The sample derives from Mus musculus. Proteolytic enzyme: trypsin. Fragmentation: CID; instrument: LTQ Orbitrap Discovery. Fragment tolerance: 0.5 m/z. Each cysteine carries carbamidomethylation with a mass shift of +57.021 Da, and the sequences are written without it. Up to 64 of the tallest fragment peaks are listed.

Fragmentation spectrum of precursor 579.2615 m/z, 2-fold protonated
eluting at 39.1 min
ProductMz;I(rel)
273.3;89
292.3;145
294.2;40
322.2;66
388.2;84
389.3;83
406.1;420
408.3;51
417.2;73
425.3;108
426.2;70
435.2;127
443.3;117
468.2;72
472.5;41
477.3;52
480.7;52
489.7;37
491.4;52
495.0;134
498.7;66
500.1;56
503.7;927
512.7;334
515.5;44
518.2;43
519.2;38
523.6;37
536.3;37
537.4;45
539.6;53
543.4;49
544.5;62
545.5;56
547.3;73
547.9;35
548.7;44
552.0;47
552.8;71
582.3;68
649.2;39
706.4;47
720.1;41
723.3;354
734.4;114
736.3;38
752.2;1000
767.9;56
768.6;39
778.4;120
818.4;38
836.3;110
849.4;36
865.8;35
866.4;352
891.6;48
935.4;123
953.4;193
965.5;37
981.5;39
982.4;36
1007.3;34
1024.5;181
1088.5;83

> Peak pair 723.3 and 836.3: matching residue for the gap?
The observed gap, 113.0, agrees with the residue mass of leucine or isoleucine (L/I), 113.1.

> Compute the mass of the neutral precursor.
Mass (neutral) 1156.508 Da, computed as (m/z − 1.00728) × 2.

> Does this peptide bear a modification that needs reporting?
Affirmative: oxidation on M5.

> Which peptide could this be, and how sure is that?
SAYLM(+15.99)GLNSAD - 0.99

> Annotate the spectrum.
| m/z | ion |
|---|---|
| 752.2 | b7 |
| 406.1 | y4 |
| 723.3 | y7 |
| 866.4 | b8 |
| 953.4 | b9 |
| 1024.5 | b10 |
| 292.3 | y3 |
| 435.2 | b4 |
| 935.4 | b9-H2O |
| 734.4 | b7-H2O |
| 836.3 | y8 |
| 388.2 | y4-H2O |
| 417.2 | b4-H2O |
| 582.3 | b5 |
| 322.2 | b3 |
| 294.2 | a3 |
| 981.5 | y9-H2O |
| 818.4 | y8-H2O |
| 849.4 | b8-NH3 |
| 1007.3 | b10-NH3 |

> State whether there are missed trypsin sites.
Count: 0.

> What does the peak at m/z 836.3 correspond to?
The peak at m/z 836.3 is y8: the last 8 residues (LMGLNSAD), charge 1+.